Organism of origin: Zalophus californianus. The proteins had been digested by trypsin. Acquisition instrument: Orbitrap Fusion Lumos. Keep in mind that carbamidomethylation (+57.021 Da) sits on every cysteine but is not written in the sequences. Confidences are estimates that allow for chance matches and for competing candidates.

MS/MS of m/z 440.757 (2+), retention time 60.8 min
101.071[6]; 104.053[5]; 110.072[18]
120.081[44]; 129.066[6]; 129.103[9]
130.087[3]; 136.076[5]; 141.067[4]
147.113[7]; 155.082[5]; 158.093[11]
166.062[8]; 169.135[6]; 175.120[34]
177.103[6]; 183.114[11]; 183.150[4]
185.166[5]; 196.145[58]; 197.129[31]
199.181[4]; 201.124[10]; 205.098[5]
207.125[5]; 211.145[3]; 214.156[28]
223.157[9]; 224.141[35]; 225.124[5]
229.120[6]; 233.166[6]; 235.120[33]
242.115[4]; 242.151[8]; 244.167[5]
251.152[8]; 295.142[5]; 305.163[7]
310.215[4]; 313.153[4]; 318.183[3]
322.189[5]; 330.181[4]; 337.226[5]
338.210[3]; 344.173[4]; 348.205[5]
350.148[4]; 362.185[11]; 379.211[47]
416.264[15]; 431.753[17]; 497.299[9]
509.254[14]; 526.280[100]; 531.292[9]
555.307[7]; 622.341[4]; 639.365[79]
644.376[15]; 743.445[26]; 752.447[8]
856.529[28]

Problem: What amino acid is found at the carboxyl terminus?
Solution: Arginine [R].

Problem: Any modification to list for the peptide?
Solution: No reportable modification.

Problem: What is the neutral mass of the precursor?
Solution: 879.499 Da. Working: subtract the proton mass 1.00728 from the m/z, then multiply by 2.

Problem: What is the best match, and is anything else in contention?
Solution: QLIFGFR
Reliability: high, 99%

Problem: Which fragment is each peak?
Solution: y1 +R (175.120), y2 +F (322.189), y3 +G (379.211), y4 +F (526.280), y5 +I (639.365), y6 +L (752.447), b2 +QL (242.151), y1-NH3 (158.093), y2-NH3 (305.163), y3-NH3 (362.185), y4-NH3 (509.254), y5-NH3 (622.341), b2-H2O (224.141), b2-NH3 (225.124), b3-H2O (337.226), b3-NH3 (338.210), a1 (101.071), a2 (214.156), prec-H2O++ (431.753), FG-CO internal (177.103), FG internal (205.098), IFG internal (318.183), imm F (120.081)
Probable co-eluting peptide: LDPHLVLDQLR (3+), giving b2 (229.120), y3 (416.264), y4 (531.292), y5 (644.376), y6 (743.445), y7 (856.529)